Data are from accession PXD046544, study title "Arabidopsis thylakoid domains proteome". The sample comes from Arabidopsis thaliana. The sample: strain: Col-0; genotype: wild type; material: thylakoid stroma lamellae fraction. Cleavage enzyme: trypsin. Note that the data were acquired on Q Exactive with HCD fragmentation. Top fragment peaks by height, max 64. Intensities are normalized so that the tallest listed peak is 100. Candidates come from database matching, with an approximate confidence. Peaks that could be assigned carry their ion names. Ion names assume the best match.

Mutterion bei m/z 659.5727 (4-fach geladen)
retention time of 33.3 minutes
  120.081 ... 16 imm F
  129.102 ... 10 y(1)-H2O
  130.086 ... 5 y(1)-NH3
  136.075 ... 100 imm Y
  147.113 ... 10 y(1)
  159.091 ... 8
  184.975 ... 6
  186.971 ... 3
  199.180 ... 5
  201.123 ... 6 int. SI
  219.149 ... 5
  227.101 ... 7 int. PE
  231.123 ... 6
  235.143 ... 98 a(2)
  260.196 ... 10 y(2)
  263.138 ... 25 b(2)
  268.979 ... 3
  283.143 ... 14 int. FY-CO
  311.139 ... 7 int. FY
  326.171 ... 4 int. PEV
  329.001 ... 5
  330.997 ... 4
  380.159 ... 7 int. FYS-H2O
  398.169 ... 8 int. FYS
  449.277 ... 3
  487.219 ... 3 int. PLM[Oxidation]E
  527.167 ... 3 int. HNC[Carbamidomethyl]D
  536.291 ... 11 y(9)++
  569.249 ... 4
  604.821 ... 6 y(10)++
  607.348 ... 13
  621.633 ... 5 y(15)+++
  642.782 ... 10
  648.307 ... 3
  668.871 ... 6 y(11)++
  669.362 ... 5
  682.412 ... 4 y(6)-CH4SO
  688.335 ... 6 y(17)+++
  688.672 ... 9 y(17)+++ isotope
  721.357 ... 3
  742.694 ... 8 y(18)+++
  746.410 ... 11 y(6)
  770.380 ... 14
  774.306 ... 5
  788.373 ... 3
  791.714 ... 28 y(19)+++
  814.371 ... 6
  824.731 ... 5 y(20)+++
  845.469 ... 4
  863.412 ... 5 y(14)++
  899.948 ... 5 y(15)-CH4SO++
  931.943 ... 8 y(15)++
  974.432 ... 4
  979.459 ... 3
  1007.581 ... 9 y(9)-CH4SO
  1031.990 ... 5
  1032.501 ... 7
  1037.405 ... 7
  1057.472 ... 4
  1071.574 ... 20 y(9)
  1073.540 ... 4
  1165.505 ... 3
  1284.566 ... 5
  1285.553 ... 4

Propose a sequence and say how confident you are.
1. YVFYSIHNC[Carbamidomethyl]DKHPEVPLM[Oxidation]EIK (0.99)

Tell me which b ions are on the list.
b2.

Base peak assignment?
The peak at m/z 136.075 is the ion imm Y, which here means the immonium ion of tyrosine.

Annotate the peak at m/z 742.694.
m/z 742.694, ion y(18)+++, the last 18 residues (YSIHNCDKHPEVPLMEIK), charge 3+.

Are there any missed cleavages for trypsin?
1, after K11.